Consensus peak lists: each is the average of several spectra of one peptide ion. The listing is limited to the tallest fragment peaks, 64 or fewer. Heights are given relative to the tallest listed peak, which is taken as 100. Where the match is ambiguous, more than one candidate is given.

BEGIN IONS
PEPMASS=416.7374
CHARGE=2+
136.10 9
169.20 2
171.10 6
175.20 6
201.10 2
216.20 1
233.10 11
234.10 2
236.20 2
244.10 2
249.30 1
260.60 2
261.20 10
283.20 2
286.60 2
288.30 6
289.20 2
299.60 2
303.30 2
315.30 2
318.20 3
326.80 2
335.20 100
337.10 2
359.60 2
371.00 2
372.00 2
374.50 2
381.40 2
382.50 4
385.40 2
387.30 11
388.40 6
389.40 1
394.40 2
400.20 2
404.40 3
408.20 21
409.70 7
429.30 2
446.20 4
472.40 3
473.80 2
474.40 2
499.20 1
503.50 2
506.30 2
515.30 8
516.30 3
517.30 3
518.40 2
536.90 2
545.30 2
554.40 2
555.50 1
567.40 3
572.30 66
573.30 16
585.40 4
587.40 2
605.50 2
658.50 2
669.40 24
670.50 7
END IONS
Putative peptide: YPGQVLR
Confidence in the match: 99%
Next best: none close
PTMs: none
Molecular formula: C38H61N11O10
Monoisotopic mass: 831.4603 Da
Bond coverage: 6 of 6
Protein match: Potassium binding protein Kbp (kbp, P0ADE6)
Position in protein: 139-145
Organism: Escherichia coli
Fragment ions: y6^2+ 335.20 | y5 572.30 | y6 669.40 | y5 iso1 573.30 | y3 387.30 | a2 233.10 | b2 261.20 | y4 515.30 | y6 iso1 670.50 | y1 175.20 | y2 288.30 | b4 446.20 | b3 318.20 | y4 iso1 516.30 | b5 545.30 | b4-NH3 429.30

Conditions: Source species: Escherichia coli. Fragmentation was carried out by CID. The fragment scans are low resolution (about ±0.5 m/z).